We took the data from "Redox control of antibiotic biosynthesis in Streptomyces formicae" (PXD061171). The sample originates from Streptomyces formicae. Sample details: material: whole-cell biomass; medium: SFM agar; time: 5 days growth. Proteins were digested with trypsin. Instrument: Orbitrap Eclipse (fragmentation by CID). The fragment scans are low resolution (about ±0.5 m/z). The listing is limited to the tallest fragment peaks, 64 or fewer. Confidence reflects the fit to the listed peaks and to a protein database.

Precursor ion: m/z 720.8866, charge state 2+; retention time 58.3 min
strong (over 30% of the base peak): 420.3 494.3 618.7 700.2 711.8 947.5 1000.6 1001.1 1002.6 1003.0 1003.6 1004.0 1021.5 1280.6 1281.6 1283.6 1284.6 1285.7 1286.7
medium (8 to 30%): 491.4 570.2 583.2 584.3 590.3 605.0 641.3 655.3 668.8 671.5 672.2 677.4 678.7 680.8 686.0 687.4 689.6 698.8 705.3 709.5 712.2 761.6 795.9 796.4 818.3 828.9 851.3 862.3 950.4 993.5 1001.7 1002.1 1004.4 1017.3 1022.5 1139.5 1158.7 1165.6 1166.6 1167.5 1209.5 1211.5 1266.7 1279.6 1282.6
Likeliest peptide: [+304.2071]-DAVEVEGYVR - 99%
Modified residues: a TMTpro tag on the N-terminus
Chemical formula: C57[13C]7H102N14[15N]2O21
Explained intensity: 25%
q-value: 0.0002
Measured neutral mass: 1439.759 Da
Residues whose order the peaks leave open: E4-E6, G7-Y8
Interpreted peaks: b1 (420.3), b2 (491.4), y4 (494.3), b3 (590.3), y6-NH3 (705.3), parent-H2O++ (711.8), y7 (851.3), b6 (947.5), y8 (950.4), y9 (1021.5), y9 isotope (1022.5), b8 (1167.5), b9 (1266.7)